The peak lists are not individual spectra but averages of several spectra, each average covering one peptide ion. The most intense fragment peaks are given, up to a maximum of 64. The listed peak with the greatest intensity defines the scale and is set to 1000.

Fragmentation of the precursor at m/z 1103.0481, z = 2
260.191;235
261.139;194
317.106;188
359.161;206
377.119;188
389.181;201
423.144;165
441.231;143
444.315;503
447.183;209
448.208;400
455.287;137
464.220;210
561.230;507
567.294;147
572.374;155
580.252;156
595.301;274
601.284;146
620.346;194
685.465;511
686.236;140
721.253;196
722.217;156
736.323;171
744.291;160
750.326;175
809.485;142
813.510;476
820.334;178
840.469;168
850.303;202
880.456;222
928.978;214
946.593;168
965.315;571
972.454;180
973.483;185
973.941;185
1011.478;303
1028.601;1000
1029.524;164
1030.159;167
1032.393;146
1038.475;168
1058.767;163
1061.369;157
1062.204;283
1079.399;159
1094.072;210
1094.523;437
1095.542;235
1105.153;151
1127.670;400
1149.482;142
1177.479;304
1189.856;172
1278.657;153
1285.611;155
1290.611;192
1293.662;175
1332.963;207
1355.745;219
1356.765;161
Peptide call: NSDMLC(cam)EDIVSQGAIQALLK
Match confidence: confident
Also possible: -
Modified residues: carbamidomethylation on C6
Elemental formula: C92H157N25O33S2
Calculated mass: 2204.0817 Da
Explained intensity: 41%
Bond coverage: 12 of 19
Explained peaks: y2 (260.191), b3 (317.106), y4 (444.315), SDML internal (447.183), b5 (561.230), y5 (572.374), y6 (685.465), b6 (721.253), y8 (813.510), b7 (850.303), b8 (965.315), y10 (1028.601), b9-NH3 (1061.369), precursor-NH3^2 (1094.523), y11 (1127.670), a10 (1149.482), b10 (1177.479)

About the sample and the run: Sample from Zea mays. Fragment ions were generated by CID.